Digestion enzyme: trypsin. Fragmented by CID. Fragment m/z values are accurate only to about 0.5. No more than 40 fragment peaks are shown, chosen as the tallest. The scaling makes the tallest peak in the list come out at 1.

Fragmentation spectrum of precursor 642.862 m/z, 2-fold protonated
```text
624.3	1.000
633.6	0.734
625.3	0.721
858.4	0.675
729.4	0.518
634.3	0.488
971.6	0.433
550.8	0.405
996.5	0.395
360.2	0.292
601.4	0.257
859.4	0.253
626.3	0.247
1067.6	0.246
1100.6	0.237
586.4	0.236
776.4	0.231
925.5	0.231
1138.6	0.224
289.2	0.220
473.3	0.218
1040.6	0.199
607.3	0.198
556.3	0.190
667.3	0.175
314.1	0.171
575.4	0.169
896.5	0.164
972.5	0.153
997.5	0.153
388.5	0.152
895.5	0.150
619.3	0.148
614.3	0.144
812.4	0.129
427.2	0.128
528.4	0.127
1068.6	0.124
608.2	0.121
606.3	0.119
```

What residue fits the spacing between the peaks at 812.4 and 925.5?
The separation is 113.1, consistent with leucine or isoleucine (L/I) at residue mass 113.1.

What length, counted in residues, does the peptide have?
12 amino acid residues.

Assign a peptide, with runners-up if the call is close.
LAELEQQLAAAK
Match confidence: 99%
Other candidates: -

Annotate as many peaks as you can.
289.2 [y3], 314.1 [b3], 360.2 [y4], 427.2 [b4], 473.3 [y5], 528.4 [a5], 550.8 [y10++], 556.3 [b5], 586.4 [y11++], 601.4 [y6], 633.6 [prec-H2O++], 667.3 [b6-NH3], 729.4 [y7], 812.4 [b7], 858.4 [y8], 859.4 [y8 isotope], 925.5 [b8], 971.6 [y9], 972.5 [y9 isotope], 996.5 [b9], 997.5 [b9 isotope], 1067.6 [b10], 1068.6 [b10 isotope], 1100.6 [y10], 1138.6 [b11]

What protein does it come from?
Uncharacterized protein (CHLRE_07g336750v5, A0A2K3DKA0), residues 365 to 376.

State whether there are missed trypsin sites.
Missed cleavages: none.

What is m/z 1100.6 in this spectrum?
That peak, m/z 1100.6, is y10: the last 10 residues (ELEQQLAAAK), charge 1+.